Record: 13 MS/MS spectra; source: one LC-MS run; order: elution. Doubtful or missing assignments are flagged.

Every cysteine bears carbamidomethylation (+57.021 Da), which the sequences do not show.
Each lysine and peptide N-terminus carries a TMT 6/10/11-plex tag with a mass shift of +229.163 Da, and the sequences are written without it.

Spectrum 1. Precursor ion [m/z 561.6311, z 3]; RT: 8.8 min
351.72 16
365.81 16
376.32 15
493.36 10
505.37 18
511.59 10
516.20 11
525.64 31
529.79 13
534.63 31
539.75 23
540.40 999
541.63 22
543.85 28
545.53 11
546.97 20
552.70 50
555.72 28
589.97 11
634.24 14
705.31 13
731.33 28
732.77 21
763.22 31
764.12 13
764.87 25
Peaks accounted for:
555.72	precursor-H2O^3
Best hit: TRNEM(ox)TAEEK
ID confidence: fairly high
Explained intensity: 2%
Bond coverage: 0 of 9
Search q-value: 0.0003
From protein: FACT complex subunit SPT16 (SUPT16H, Q9Y5B9)
Species: Homo sapiens
Measured neutral mass: 1681.871 Da

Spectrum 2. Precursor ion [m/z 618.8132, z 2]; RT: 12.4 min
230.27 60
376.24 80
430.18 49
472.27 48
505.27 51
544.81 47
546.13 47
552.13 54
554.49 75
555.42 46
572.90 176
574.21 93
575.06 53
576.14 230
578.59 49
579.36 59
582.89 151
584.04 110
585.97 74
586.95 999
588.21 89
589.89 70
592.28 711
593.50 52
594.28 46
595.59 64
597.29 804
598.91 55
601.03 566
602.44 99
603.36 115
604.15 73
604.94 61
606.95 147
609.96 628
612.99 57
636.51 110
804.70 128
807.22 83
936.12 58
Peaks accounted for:
576.14	y4
807.22	y7
574.21	b4
546.13	a4
609.96	precursor-H2O^2
Best hit: AEGSSQSWR
ID confidence: fairly high
Explained intensity: 16%
Bond coverage: 3 of 8
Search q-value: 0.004
From protein: NF-kappa-B inhibitor-like protein 1 (NFKBIL1, Q9UBC1)
Species: Homo sapiens
Measured neutral mass: 1235.612 Da

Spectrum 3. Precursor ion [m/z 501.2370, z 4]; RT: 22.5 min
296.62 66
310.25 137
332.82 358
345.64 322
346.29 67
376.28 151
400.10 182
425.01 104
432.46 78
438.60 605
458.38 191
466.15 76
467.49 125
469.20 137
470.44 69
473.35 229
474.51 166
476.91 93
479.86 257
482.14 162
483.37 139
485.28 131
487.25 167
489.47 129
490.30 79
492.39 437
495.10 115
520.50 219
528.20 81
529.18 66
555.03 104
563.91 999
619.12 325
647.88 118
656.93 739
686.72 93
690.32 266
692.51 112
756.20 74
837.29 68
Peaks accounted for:
476.91	y8^2
520.50	y9^2
563.91	y10^2
376.28	y10^3
656.93	y11^2
692.51	y12^2
756.20	y13^2
619.12	b3
345.64	b4^2
469.20	y4-NH3
438.60	y11^3 or b5^2
690.32	b4 or b10^2
Best hit: TCQAWSSMTPHSHSR
ID confidence: fairly high
Explained intensity: 50%
Bond coverage: 6 of 14
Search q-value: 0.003
From protein: Apolipoprotein(a) (LPA, P08519)
Species: Homo sapiens
Measured neutral mass: 2000.919 Da

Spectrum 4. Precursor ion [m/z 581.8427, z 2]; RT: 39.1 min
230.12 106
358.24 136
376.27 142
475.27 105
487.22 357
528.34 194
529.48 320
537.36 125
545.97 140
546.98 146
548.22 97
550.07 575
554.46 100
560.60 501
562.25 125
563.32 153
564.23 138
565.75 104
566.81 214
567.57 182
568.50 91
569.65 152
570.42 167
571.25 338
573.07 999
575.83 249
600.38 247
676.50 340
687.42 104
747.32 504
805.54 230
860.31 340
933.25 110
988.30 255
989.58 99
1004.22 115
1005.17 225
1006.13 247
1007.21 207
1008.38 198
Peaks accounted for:
563.32	y4
676.50	y5
805.54	y6
358.24	b1
487.22	b2
600.38	b3
747.32	b4
860.31	b5
573.07	precursor-H2O^2
Best hit: QEIFLQR
ID confidence: high
Explained intensity: 36%
Bond coverage: 5 of 6
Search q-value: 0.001
From protein: Membrane progestin receptor beta (PAQR8, Q8TEZ7)
Species: Homo sapiens
Measured neutral mass: 1161.671 Da

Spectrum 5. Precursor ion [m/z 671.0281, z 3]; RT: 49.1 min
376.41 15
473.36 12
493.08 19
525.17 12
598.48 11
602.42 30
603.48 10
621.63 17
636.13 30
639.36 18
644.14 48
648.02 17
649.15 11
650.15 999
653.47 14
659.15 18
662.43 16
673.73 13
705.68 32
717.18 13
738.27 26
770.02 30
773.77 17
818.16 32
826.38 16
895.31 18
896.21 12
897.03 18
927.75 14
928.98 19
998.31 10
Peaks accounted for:
602.42	y5
705.68	b8^2
770.02	b9^2
603.48	y5 13C
Best hit: M(ox)KGQEFVDEIQGR
ID confidence: fairly high
Explained intensity: 7%
Bond coverage: 2 of 12
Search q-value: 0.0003
From protein: Baculoviral IAP repeat-containing protein 2 (BIRC2, Q13490)
Species: Homo sapiens
Measured neutral mass: 2010.062 Da

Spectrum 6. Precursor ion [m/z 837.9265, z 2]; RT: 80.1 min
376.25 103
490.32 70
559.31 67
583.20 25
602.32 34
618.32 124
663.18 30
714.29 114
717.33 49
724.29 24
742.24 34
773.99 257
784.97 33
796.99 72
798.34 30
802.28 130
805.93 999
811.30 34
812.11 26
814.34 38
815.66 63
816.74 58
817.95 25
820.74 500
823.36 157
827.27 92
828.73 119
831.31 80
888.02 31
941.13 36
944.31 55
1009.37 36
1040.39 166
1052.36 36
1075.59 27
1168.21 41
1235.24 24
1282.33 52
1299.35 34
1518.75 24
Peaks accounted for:
376.25	y1
559.31	b3
602.32	a4
828.73	precursor-H2O^2
Best hit: VDDAM(ox)LM(ox)FDK
ID confidence: fairly high
Explained intensity: 8%
Bond coverage: 2 of 9
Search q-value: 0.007
From protein: RNA-binding protein Musashi homolog 1 (MSI1, O43347)
Species: Homo sapiens
Measured neutral mass: 1673.838 Da

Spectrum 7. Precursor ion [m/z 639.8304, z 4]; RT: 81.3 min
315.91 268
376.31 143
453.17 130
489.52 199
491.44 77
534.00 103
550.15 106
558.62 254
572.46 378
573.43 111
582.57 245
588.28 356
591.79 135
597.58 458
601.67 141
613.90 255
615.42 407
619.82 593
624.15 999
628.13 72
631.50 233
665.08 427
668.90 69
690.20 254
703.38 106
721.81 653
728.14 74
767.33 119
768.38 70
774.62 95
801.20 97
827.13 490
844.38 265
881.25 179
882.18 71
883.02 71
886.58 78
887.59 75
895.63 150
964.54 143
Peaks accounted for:
376.31	y1
489.52	y2
767.33	y4
558.62	y7^2
774.62	y11^2
315.91	b3^2
534.00	b7^2
665.08	b9^2
721.81	b10^2
827.13	b12^2
895.63	b13^2
597.58	b13^3
690.20	b15^3
768.38	y4 13C
Best hit: REDESYGYVLPNHMM(ox)LK
ID confidence: medium
Also possible: REDESYGYVLPNHM(ox)MLK (very low)
From protein: Exosome complex component 10 (EXOSC10, Q01780)
Species: Homo sapiens
Measured neutral mass: 2555.292 Da

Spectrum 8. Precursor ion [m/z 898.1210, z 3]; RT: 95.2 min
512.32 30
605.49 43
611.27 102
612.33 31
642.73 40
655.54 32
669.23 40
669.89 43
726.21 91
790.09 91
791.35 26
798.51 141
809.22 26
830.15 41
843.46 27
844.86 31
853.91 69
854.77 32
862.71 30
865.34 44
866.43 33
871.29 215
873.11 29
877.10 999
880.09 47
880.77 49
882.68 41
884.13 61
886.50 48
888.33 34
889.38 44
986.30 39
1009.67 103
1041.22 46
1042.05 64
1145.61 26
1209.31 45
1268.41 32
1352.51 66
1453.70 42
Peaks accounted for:
611.27	y5
726.21	y6
873.11	y7
986.30	y8
605.49	b8^2
790.09	b11^2
853.91	b12^2
Best hit: REPQVNQQQLQQLM(ox)DMGFTR
ID confidence: fairly high
Also possible: REPQVNQQQLQQLMDM(ox)GFTR (very low)
Explained intensity: 15%
Bond coverage: 6 of 19
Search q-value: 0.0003
From protein: E3 ubiquitin-protein ligase HUWE1 (HUWE1, Q7Z6Z7)
Species: Homo sapiens
Measured neutral mass: 2691.341 Da

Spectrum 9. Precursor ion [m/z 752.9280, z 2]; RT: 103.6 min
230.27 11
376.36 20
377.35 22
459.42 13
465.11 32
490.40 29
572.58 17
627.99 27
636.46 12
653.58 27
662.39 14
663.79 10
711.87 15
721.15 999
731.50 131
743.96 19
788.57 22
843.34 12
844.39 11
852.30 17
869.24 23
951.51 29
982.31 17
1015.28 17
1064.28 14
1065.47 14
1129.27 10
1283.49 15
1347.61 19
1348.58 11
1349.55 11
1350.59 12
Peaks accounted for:
376.36	y1
377.35	b1
490.40	b2
653.58	b3
Best hit: FLYSELM(ox)K
ID confidence: fairly high
Explained intensity: 6%
Bond coverage: 4 of 7
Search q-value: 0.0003
From protein: Double-stranded RNA-specific adenosine deaminase (ADAR, P55265)
Species: Homo sapiens
Measured neutral mass: 1503.841 Da

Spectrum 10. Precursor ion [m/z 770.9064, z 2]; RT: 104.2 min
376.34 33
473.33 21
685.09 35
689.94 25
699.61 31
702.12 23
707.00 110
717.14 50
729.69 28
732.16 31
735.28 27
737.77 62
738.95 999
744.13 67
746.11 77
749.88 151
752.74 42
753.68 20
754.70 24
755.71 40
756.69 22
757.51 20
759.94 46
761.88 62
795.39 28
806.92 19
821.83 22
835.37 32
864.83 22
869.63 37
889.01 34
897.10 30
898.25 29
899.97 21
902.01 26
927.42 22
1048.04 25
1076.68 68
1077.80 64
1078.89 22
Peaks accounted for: nothing assigned
Best hit: ALTYMM(ox)EALPR
ID confidence: low
Also possible: ALTYM(ox)MEALPR (very low); M(ox)SGREETEK (very low)
Measured neutral mass: 1539.798 Da

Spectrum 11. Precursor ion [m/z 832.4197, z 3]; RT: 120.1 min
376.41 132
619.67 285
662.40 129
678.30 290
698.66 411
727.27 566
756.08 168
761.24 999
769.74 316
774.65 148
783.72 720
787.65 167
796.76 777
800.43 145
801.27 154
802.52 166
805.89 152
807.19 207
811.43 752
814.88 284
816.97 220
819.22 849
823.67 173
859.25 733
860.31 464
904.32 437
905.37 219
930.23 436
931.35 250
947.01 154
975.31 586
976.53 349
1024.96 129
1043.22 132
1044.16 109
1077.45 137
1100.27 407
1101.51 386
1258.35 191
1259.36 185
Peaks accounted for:
859.25	y7
930.23	y8
1043.22	y9
1100.27	y10
619.67	y11^2
761.24	y14^2
796.76	y15^2
1077.45	y20^2
678.30	b4
904.32	b6
975.31	b7
1258.35	b10
698.66	b11^2
727.27	b12^2
783.72	b13^2
819.22	b14^2
1024.96	b17^2
787.65	y15-NH3^2 or y15-H2O^2
860.31	y7 13C
905.37	b6 13C
931.35	y8 13C
1044.16	y9 13C
1259.36	b10 13C
Best hit: IFSTPEAPGEHGLAPWEQGSR
ID confidence: high
Explained intensity: 70%
Bond coverage: 10 of 20
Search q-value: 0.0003
From protein: Rho GTPase-activating protein 8 (ARHGAP8, P85298)
Species: Homo sapiens
Measured neutral mass: 2494.237 Da

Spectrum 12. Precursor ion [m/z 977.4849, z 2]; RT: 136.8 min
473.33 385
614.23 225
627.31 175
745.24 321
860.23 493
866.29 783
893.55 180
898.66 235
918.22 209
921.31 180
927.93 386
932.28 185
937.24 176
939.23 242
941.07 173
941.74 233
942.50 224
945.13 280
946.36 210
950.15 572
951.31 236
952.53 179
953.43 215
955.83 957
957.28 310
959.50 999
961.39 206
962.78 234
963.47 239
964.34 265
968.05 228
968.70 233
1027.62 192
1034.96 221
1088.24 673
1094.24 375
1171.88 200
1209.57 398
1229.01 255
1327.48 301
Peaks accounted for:
866.29	y8
1094.24	y10
1209.57	y11
745.24	b5
860.23	b6
1088.24	b8
964.34	y9-NH3
473.33	a3
Best hit: AAEEDDLDSSLASVFR
ID confidence: low
Measured neutral mass: 1952.955 Da

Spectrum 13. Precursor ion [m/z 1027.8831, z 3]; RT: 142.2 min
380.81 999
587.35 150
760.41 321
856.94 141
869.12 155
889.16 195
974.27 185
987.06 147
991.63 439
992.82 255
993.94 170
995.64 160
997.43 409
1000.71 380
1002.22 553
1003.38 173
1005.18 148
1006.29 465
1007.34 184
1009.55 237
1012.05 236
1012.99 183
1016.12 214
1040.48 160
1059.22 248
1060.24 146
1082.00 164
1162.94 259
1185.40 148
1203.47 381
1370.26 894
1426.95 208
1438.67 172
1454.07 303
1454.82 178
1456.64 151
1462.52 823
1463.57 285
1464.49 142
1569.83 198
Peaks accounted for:
760.41	y6
380.81	y6^2
856.94	y16^2
1012.05	y19^2
1040.48	y20^2
1370.26	y26^2
889.16	b6
1002.22	b7
1059.22	b8
1456.64	b12
1569.83	b13
1454.07	b26^2
1185.40	y10-NH3
974.27	a7
1003.38	b7 13C
1060.24	b8 13C
Best hit: IGQNCSIGPNVSLGPGVVVEDGVCIRR
ID confidence: fairly high
Explained intensity: 44%
Bond coverage: 9 of 26
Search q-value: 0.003
From protein: Mannose-1-phosphate guanylyltransferase catalytic subunit beta (GMPPB, Q9Y5P6)
Species: Homo sapiens
Measured neutral mass: 3080.627 Da

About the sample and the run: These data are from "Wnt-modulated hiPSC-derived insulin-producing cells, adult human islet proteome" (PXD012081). The sample comes from Homo sapiens. Conditions of this sample: run type: fraction series; material: hiPSC-derived pancreatic endocrine cells and adult pancreatic islets (mixed in TMT pool); extract: basic pH reversed-phase peptide fraction. Enzyme: trypsin. The peptide ions were fragmented by CID; the mass spectrometer was Orbitrap Fusion. The fragment scans are low resolution (about ±0.5 m/z).